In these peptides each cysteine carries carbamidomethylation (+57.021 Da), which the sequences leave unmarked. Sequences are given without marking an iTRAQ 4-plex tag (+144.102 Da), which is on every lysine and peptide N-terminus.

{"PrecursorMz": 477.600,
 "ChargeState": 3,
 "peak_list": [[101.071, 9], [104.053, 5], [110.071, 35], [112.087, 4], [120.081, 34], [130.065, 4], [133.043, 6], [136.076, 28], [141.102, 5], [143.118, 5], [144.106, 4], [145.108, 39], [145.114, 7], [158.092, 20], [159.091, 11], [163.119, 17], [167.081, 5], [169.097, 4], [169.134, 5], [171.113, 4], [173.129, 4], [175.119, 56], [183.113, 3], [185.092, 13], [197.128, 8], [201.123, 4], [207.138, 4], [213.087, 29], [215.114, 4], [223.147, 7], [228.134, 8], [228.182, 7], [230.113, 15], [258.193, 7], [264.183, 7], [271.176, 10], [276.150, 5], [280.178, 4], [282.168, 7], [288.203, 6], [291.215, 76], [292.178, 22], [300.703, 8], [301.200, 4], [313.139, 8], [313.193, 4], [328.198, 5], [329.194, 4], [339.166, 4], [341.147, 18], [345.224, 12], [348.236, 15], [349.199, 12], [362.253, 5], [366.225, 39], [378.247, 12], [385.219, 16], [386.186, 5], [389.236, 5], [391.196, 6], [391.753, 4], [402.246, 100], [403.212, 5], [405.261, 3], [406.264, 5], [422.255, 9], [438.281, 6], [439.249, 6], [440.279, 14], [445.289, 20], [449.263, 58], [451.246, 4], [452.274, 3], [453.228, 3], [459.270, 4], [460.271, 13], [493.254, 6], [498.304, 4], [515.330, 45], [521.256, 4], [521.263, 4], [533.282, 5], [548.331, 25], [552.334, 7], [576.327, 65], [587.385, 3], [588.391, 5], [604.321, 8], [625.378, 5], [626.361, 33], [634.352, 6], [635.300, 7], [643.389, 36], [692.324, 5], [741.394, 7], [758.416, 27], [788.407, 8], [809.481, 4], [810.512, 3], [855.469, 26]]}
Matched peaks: 175.119: y1 | 288.203: y2 | 345.224: y3 | 402.246: y4 | 515.330: y5 | 643.389: y6 | 758.416: y7 | 855.469: y8 | 292.178: b1 | 349.199: b2 | 576.327: b4 | 788.407: b6 | 158.092: y1-17 | 271.176: y2-17 | 328.198: y3-17 | 385.219: y4-17 | 498.304: y5-17 | 626.361: y6-17 | 741.394: y7-17 | 264.183: a1 | 449.263: a3 | 548.331: a4 | 143.118: int. LG-28 | 169.134: int. VP-28 | 171.113: int. LG | 185.092: int. PD-28 | 197.128: int. VP | 213.087: int. PD | 228.134: int. QV | 341.147: int. PDQ | 101.071: Q immonium | 112.087: R-17 immonium | 120.081: F immonium | 145.108: whole tag
Best hit: FGQVPDQLGGLR (confidence 0.99)
Molecular formula: C61[13C]3H103N18[15N]O18; Theoretical neutral mass: 1429.7799 Da; Explained intensity: 58%; Backbone bonds with an ion: 10 of 11; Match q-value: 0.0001; Taxon: Mus musculus; Precursor neutral mass: 1429.778 Da; Order not shown by the fragments: Q3-V4

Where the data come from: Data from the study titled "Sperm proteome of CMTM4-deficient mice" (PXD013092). Source organism: Mus musculus. Experimental condition: material: sperm; itraq mix: Cmtm4 knockout and wild type. Protease for the digest: trypsin. Instrument of acquisition: Q Exactive.